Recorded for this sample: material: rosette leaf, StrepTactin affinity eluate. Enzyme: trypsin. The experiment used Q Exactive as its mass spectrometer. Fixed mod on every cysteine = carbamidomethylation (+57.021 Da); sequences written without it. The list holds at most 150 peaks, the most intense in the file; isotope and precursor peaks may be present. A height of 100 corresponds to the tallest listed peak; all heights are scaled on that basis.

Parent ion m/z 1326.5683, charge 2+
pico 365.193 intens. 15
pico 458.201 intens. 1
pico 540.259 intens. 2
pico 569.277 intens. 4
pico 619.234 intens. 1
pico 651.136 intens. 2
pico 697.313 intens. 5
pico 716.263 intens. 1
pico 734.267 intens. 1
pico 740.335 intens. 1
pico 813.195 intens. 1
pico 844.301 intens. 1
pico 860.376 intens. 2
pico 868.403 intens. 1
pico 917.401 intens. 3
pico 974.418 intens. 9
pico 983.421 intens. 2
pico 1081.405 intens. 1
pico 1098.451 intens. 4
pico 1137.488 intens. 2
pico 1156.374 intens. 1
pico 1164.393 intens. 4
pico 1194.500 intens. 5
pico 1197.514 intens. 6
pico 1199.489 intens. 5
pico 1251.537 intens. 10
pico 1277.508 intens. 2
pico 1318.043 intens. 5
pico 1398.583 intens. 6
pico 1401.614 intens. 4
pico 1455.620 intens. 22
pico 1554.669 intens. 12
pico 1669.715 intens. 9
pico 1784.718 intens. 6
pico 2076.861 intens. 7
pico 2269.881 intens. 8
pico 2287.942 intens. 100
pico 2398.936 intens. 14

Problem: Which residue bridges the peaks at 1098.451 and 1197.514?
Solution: Observed difference: 99.063. Matching residue: valine (V). Residue mass: 99.068.

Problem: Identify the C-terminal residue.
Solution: It is lysine (K).

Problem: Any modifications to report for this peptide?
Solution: No, nothing to report.

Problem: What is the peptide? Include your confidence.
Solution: VHQPNYEDDVGFGGYGGYGAGSDYK
Conf.: very high, 99%

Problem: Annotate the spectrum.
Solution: 365.19 b3+; 619.23 PNYED internal; 697.31 y7+; 734.27 PNYEDD internal; 860.38 y8+; 868.40 b7+; 917.40 y9+; 974.42 y10+; 983.42 b8+; 1081.41 b9-NH3+; 1098.45 b9+; 1137.49 y11+; 1194.50 y12+; 1197.51 b10+; 1199.49 y23-H2O++; 1251.54 y13+; 1318.04 prec-NH3++; 1398.58 y14+; 1401.61 b12+; 1455.62 y15+; 1554.67 y16+; 1669.72 y17+; 1784.72 y18+; 2076.86 y20+; 2287.94 y22+; 2398.94 y23-NH3+

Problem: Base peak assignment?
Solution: The signal at m/z 2287.942 is annotated y22+: the last 22 residues (PNYEDDVGFGGYGGYGAGSDYK), charge 1+.

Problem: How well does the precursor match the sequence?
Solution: +0.7 ppm, based on a calculated m/z of 1326.5673.